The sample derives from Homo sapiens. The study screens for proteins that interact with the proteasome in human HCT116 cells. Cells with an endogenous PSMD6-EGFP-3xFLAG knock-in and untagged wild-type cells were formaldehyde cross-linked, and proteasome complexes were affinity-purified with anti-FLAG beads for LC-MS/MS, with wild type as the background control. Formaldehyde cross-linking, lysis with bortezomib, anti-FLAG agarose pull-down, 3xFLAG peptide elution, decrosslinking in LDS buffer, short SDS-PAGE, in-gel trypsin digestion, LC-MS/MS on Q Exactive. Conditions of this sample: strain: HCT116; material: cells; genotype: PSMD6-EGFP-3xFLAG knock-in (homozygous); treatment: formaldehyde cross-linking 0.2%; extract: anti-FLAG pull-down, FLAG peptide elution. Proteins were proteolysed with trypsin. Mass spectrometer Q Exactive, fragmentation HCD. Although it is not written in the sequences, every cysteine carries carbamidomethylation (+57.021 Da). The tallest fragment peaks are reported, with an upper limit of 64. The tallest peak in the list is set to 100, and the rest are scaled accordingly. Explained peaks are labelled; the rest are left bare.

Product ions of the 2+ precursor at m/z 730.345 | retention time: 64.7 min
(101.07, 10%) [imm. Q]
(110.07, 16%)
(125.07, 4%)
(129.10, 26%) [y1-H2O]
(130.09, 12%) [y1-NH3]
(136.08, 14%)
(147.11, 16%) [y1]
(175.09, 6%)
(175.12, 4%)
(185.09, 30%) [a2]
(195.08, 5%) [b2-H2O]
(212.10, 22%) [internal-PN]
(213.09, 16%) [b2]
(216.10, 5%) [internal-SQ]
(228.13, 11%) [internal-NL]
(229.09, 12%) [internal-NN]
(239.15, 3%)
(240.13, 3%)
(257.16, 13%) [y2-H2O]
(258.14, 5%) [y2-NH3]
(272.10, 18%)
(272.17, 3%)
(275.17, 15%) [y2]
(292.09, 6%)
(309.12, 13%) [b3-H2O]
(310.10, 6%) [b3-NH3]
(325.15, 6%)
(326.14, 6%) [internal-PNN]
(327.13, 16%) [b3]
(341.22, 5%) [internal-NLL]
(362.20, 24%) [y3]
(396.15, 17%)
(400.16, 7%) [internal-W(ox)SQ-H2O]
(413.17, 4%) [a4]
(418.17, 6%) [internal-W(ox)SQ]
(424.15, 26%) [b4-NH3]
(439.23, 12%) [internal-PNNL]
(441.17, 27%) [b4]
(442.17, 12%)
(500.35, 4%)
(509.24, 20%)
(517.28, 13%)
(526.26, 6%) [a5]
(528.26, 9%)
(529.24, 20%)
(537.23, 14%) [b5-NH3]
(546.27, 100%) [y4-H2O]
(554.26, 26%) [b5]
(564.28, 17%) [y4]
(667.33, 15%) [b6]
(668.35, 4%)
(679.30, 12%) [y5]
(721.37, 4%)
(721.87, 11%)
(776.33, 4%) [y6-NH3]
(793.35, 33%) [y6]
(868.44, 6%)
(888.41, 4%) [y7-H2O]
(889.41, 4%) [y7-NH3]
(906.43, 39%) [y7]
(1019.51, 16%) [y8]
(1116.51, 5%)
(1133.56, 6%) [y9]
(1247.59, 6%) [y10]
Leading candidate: DPNNLLNDW(ox)SQK
How sure: good
Close rivals: -
PTMs: oxidation on W9
Formula: C62H94N18O23
Calculated mass: 1458.6739 Da
Backbone bonds with an ion: 10 of 11
From protein: 26S proteasome non-ATPase regulatory subunit 12 (PSMD12, O00232)
Organism: Homo sapiens
Residues whose order the peaks leave open: D1-P2